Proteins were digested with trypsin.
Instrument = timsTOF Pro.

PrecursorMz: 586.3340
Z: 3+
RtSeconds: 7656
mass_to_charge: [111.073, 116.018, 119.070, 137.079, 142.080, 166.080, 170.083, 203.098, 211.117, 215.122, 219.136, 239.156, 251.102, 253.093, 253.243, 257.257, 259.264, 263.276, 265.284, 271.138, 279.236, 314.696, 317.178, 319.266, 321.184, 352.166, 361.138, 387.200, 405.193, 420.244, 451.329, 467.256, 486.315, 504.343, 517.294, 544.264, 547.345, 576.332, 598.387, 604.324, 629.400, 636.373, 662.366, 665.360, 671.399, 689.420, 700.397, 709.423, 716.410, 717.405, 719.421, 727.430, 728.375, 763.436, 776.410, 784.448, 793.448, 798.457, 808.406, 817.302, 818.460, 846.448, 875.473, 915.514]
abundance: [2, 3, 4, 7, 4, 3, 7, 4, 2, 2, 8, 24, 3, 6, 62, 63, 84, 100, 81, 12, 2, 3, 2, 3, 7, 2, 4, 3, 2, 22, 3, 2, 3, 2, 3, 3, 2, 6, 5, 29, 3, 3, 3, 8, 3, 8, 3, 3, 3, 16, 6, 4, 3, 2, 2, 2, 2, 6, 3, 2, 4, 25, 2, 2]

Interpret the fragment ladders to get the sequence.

At charge 3+, a precursor m/z of 586.3340 gives a neutral mass of 1755.980 Da.

Starting from water plus a proton (19.018), the y series reads from the C-terminus:
y2 598.387: +579.369 = a gap consistent with F + K(+304.21)
y3 727.430: +129.043 = E
y4 798.457: +71.027 = A
Last y -> MH+ (whole peptide): 958.53 = an unresolved gap

Series: b; read from: N-terminus; start: a proton (1.007):
b1 420.244: +419.237 = D with the terminal +304.21
b2 517.294: +97.050 = P
b3 604.324: +87.030 = S
b4 717.405: +113.081 = L/I
b5 846.448: +129.043 = E

Between the cleavages of b 846.448 and y 798.457, by the precursor mass: 113.09 = L/I

Reading, N- to C-terminus: [+304.2071]-DPSLELAE[gap 579.369] (unresolved stretches are given as masses). I and L are not distinguished.

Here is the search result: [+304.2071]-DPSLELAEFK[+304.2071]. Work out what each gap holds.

579.369: FK[+304.2071], 579.371 by calculation
Whole peptide: calculated 1755.990 Da, measured 1755.980.

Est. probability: 99%
Peaks accounted for: b3 at 604.324; b5 at 846.448; b1 at 420.244; b4 at 717.405; y4 at 798.457; a3 at 576.332; y2 at 598.387; a5 at 818.460; y3 at 727.430; b2 at 517.294; y3-H2O at 709.423